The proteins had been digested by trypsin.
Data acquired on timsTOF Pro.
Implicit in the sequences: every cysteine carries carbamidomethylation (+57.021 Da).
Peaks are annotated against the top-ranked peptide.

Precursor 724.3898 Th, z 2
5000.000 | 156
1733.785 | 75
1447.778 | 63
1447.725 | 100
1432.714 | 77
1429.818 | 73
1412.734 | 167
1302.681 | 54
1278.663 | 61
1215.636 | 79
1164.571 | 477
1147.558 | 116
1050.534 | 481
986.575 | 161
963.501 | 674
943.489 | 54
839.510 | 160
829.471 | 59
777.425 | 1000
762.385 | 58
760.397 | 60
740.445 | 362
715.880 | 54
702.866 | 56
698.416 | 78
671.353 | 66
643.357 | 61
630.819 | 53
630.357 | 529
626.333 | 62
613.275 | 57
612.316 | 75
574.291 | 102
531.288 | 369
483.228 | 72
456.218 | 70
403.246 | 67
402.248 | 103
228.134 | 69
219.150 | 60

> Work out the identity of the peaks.
mz,ion
228.13,int(LN)
402.25,y3
531.29,y4
630.36,y5
630.82,y10-NH3++
643.36,a6
671.35,b6
715.88,precursor-NH3++
760.40,y6-NH3
777.43,y6
963.50,y7
1050.53,y8
1147.56,y9-NH3
1164.57,y9

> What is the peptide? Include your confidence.
GLLNSWFVEVQR (99%)

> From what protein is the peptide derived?
SAM domain-containing protein (EDS130_LOCUS26526, A0A814Y0W5, Adineta ricciae), residues 283 to 294 (other genes whose proteins hold it: 2).

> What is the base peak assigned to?
m/z 777.425 is labelled y6, which refers to the last 6 residues (FVEVQR), charge 1+.

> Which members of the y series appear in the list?
y3, y4, y5, y6, y7, y8 and y9.

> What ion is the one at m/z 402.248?
m/z 402.248, ion y3, the last 3 residues (VQR), charge 1+.